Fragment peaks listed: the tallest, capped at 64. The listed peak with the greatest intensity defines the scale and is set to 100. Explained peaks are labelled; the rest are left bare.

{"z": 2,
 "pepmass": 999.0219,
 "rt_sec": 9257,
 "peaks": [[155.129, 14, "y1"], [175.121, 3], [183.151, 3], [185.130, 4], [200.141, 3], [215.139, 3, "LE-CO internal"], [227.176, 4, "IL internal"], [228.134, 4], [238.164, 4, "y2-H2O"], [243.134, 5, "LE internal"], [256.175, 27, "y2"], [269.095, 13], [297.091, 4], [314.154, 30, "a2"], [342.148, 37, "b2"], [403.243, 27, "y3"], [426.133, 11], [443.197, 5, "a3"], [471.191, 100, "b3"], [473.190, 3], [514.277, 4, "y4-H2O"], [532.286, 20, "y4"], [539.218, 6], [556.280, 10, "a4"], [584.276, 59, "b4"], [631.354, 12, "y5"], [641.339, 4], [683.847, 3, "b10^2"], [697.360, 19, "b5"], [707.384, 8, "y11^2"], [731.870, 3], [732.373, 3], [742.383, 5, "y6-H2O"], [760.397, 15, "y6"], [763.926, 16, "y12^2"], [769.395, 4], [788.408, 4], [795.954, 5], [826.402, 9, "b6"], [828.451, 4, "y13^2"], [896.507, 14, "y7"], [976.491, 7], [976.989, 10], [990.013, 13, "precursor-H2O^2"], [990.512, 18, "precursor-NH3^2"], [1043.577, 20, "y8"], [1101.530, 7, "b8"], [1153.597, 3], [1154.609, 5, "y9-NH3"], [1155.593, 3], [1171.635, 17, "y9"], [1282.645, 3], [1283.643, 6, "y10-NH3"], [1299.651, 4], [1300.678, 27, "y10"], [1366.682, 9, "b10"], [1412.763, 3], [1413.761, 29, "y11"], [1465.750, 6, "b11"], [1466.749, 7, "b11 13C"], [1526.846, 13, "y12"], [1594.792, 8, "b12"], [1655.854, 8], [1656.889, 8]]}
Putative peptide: C(+125.05)LEILEQFK(+8.01)EVEFTK(+8.01)
Probability correct: 0.99
Runners-up: none in contention
Elemental formula: C79[13C]12H141N15[15N]4O28S; Precursor error: +4.7 ppm; Matched intensity: 83%; Bond coverage: 13 of 14; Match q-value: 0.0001; Protein match: JIL-1 anchoring and stabilizing protein, isoform A (Jasper, Q9VAA9); Residues: 344-358; Observed mass: 1996.029 Da; Order taken from the database: C1-L2

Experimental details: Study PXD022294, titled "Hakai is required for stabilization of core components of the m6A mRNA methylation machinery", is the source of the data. In terms of species, the sample is from Drosophila melanogaster. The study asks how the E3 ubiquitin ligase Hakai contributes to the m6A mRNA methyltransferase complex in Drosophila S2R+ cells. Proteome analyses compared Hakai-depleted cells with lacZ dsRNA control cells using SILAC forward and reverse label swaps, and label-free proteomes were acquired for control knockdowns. The enzyme used for digestion was trypsin. Instrument and fragmentation method: Q Exactive Plus, HCD.